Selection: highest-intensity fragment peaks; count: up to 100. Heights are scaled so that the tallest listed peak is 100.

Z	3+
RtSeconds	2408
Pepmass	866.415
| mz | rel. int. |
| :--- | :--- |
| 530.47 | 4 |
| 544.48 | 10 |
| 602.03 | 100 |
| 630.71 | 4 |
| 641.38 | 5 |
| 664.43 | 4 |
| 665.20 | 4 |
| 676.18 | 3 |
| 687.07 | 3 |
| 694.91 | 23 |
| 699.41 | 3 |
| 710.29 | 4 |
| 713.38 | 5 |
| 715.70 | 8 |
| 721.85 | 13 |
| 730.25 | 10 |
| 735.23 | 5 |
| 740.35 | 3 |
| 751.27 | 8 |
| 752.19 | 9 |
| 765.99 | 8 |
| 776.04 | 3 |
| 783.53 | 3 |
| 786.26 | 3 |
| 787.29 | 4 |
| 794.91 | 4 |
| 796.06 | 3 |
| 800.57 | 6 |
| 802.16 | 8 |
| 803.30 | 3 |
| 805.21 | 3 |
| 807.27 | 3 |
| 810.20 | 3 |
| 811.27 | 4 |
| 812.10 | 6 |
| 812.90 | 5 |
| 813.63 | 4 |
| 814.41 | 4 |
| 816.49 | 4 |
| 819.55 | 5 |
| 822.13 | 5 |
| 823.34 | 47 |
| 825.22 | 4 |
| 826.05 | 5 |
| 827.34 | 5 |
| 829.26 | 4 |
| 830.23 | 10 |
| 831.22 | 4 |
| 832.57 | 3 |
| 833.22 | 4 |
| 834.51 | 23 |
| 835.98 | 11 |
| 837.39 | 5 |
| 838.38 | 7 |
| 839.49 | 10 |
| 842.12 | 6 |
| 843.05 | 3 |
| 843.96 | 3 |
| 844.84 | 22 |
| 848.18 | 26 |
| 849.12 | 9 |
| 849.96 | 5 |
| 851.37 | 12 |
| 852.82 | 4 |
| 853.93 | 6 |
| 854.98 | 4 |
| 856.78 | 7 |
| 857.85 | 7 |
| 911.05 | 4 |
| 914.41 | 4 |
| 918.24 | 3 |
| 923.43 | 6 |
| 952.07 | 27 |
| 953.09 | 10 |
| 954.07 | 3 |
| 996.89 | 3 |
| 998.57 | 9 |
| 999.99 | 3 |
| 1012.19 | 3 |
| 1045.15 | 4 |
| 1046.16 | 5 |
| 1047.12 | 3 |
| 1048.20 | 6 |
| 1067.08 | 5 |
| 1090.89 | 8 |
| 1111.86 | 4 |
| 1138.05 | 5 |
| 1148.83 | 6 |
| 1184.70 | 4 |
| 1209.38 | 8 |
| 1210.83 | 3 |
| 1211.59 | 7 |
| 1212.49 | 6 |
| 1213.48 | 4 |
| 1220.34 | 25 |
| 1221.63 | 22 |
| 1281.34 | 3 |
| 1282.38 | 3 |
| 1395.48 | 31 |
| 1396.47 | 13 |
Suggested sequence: [+229.1629]-AGNEK[+229.1629]EDGEAADTVGC[+57.0215]C[+57.0215]SLR (0.99)
Theoretical neutral mass: 2596.2263 Da | Protein match: DNA topoisomerase I, mitochondrial (TOP1MT, Q969P6) | Measured neutral mass: 2596.223 Da | Residues whose order the peaks leave open: A1-E6, G8-E9, A11-D12, C16-R20
Labelled peaks: 752.19 -> y6; 851.37 -> y7; 1209.38 -> y11; 1395.48 -> y13; 544.48 -> b6(2+); 602.03 -> b7(2+); 694.91 -> b9(2+); 730.25 -> b10(2+); 823.34 -> b12(2+); 952.07 -> b15(2+); 721.85 -> b10-NH3(2+) or b10-H2O(2+); 1396.47 -> y13 13C

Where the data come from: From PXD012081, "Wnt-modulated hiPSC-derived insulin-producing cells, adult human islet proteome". The sample comes from Homo sapiens. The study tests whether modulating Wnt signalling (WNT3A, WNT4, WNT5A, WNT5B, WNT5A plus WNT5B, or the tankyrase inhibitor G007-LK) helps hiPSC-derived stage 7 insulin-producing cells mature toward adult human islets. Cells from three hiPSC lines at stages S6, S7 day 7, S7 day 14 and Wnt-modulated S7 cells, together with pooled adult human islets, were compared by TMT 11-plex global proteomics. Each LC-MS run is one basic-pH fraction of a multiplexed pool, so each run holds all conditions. Sample details: run type: fraction series; material: hiPSC-derived pancreatic endocrine cells and adult pancreatic islets (mixed in TMT pool); extract: basic pH reversed-phase peptide fraction. The protein sample was treated with trypsin for digestion. The spectra come from Orbitrap Fusion, and fragmentation was by CID. Fragment m/z values are accurate only to about 0.5.